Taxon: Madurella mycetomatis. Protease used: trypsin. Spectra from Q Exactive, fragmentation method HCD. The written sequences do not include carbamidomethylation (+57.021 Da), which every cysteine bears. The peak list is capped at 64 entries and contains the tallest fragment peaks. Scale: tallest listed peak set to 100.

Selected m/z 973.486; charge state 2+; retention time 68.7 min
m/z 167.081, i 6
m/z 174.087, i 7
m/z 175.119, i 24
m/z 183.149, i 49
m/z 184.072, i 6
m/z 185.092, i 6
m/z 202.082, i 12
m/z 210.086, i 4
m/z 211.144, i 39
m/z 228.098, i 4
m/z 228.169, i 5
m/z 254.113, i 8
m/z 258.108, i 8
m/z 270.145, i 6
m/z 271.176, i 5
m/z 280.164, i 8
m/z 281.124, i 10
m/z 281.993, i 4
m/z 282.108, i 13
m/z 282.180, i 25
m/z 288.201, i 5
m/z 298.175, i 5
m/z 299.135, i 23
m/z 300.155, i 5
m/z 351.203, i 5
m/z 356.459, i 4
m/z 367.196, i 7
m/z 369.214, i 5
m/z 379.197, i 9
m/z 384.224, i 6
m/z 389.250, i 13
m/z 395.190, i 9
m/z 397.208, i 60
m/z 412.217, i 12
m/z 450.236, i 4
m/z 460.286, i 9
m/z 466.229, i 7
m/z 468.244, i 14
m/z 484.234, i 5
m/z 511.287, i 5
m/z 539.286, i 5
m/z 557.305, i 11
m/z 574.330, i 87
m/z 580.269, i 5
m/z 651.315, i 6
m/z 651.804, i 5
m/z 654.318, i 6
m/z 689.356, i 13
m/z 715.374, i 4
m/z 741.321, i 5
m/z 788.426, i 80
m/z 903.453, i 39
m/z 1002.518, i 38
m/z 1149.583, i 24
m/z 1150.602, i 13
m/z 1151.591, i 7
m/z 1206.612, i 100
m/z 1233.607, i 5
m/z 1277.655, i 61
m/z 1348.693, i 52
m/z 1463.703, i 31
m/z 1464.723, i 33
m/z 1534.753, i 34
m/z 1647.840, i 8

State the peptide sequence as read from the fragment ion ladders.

The precursor appears at m/z 973.486 with charge 2+; its neutral mass is 1944.957 Da.

y ladder as read from the C-terminus, with water plus a proton (19.018) as the base:
y1 175.119: +156.101 = R
y2 288.201: +113.082 = L/I
y3 389.250: +101.049 = T
y4 460.286: +71.036 = A
y5 574.330: +114.044 = N
y6 689.356: +115.026 = D
y7 788.426: +99.070 = V
y8 903.453: +115.027 = D
y9 1002.518: +99.065 = V
y10 1149.583: +147.065 = F
y11 1206.612: +57.029 = G
y12 1277.655: +71.043 = A
y13 1348.693: +71.038 = A
y14 1463.703: +115.010 = D
y15 1534.753: +71.050 = A
y16 1647.840: +113.087 = L/I
From the last y ion to the intact peptide (MH+): 298.12 = a gap (residues unknown)

The b ladder begins at 1.007 (a proton) and is read from the N-terminus:
b2 202.082: +201.075 = a gap consistent with N + S
b3 299.135: +97.053 = P
b4 412.217: +113.082 = L/I

That gives [gap 201.075]PLADAAGFVDVDNATLR; these steps do not settle the rest. Each L may be isoleucine.

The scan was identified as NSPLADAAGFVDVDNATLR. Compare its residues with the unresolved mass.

NS accounts for the 201.075 gap (calc. 201.075).
The peptide's calculated mass is 1944.954 Da.

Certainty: very high, 99%
Fragment ions: 175.12 -> y1, 288.20 -> y2, 389.25 -> y3, 460.29 -> y4, 574.33 -> y5, 689.36 -> y6, 788.43 -> y7, 903.45 -> y8, 1002.52 -> y9, 1149.58 -> y10, 1206.61 -> y11, 1277.66 -> y12, 1348.69 -> y13, 1463.70 -> y14, 1534.75 -> y15, 1647.84 -> y16, 202.08 -> b2, 299.14 -> b3, 412.22 -> b4, 271.18 -> y2-NH3, 557.31 -> y5-NH3, 184.07 -> b2-H2O, 281.12 -> b3-H2O, 282.11 -> b3-NH3, 395.19 -> b4-NH3, 466.23 -> b5-NH3, 580.27 -> b6-H2O, 651.32 -> b7-H2O, 174.09 -> a2, 384.22 -> a4, 167.08 -> internal SP-H2O, 183.15 -> internal PL-CO, 185.09 -> internal SP, 211.14 -> internal PL, 258.11 -> internal ADA, 280.16 -> internal SPL-H2O, 282.18 -> internal PLA, 298.18 -> internal SPL, 300.16 -> internal LAD, 369.21 -> internal SPLA, 397.21 -> internal PLAD, 468.24 -> internal PLADA